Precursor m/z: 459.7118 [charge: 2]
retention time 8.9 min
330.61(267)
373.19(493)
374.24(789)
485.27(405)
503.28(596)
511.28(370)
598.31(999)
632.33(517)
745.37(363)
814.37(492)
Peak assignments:
y3 +LNK	374.24
y4 +E	503.28
y5 +E	632.33
y4-H2O	485.27
Peptide matches:
#1 DNGEELNK	fairly confident, 90%
Mods: none
Molecular formula: C36H59N11O17
Calculated mass: 917.4090 Da
Precursor error: +0.0 ppm
Share of listed intensity explained: 44%
Cleavages seen: 3 of 7
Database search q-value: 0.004
Protein match: Oxygen-regulated protein 1 (Rp1, P56716)
Protein positions: 980-987
Precursor neutral mass: 917.409 Da
Stretches of unproven order: D1-G3, L6-K8

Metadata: Taxon: Mus musculus. The study identifies proteins bound to the Nanog promoter in mouse embryonic stem cells using CAPTURE, a pull-down of biotinylated dCas9 on chromatin. Chromatin from EB5 cells expressing a Nanog promoter-targeting guide RNA (gRNA2) was compared with chromatin from cells expressing a control guide RNA targeting a Gal4 binding sequence (gRNA4). Proteins found only with gRNA2 were taken as Nanog promoter binders. Protease used: trypsin. Instrument: Q Exactive, HCD.